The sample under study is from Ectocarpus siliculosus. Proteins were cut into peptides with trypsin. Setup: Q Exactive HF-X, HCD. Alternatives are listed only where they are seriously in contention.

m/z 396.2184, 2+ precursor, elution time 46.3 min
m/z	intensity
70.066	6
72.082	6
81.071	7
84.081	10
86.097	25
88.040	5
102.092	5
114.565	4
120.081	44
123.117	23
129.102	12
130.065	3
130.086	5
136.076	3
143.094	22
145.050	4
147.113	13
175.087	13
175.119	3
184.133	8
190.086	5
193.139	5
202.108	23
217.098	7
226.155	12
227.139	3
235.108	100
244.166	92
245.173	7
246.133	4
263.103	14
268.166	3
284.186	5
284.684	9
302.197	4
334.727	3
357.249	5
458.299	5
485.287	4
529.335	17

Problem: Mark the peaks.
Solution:
- 147.113: y_1
- 244.166: y_2
- 357.249: y_3
- 458.299: y_4
- 529.335: y_5
- 263.103: b_2
- 129.102: y_1-H2O
- 130.086: y_1-NH3
- 226.155: y_2-H2O
- 227.139: y_2-NH3
- 88.040: a_1
- 235.108: a_2
- 70.066: imm. P
- 84.081: imm. K-NH3
- 86.097: imm. L/I
- 120.081: imm. F

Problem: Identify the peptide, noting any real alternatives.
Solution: DFATIPK [0.99]

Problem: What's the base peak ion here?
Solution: The annotation at m/z 235.108 is a_2, which stands for the first 2 residues (DF), charge 1+, minus CO.

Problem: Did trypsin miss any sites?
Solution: No missed cleavages.

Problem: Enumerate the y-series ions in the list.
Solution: y1, y2, y3, y4 and y5.

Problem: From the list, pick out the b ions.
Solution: b2.